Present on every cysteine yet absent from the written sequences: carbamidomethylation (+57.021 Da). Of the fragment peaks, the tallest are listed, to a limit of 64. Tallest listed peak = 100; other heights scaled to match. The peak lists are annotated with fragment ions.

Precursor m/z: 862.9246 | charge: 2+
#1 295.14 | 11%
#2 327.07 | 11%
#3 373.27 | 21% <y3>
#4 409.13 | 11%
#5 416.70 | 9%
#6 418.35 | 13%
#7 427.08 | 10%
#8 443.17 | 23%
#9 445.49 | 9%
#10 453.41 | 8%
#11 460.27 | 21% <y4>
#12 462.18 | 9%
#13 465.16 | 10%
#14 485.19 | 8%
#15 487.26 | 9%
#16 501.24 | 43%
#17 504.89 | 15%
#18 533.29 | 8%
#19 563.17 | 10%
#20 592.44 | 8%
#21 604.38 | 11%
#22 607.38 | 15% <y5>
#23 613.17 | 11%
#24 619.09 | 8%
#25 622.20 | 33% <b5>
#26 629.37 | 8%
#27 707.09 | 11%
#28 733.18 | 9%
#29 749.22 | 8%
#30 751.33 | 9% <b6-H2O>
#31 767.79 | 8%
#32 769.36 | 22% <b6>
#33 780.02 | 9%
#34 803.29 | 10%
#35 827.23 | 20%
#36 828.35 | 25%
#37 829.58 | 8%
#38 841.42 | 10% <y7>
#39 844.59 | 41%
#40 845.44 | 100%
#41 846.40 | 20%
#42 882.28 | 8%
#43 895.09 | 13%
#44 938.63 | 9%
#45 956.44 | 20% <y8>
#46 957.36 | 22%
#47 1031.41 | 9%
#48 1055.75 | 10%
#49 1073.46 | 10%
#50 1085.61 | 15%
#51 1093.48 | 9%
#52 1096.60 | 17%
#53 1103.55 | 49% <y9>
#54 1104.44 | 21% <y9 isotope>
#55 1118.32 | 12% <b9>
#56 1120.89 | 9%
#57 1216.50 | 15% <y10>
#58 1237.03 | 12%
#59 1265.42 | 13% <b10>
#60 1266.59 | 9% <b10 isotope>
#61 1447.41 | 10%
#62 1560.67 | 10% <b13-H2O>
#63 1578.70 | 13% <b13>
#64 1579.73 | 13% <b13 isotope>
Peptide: DTEYLFDSFFSLIK (confident)
Elemental formula: C83H117N15O25; Theoretical neutral mass: 1723.8345 Da; Precursor error: +0.1 ppm; Cleavages seen: 8 of 13; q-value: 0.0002; Protein match: Carbamoyl-phosphate synthase [ammonia], mitochondrial (CPS1, A0A5F5PLR6); Residues: 402-415; Species: Equus caballus; Order not fixed by the main ion series: D1-Y4, S8-F9

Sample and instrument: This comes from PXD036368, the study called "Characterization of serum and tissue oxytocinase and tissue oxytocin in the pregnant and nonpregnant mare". Derived from Equus caballus. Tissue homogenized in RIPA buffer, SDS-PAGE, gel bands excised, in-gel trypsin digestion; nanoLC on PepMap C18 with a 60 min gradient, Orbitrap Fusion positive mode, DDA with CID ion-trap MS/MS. Digestion of the proteins employed trypsin. Mass spectrometer: Orbitrap Fusion. Fragment tolerance: 0.5 m/z.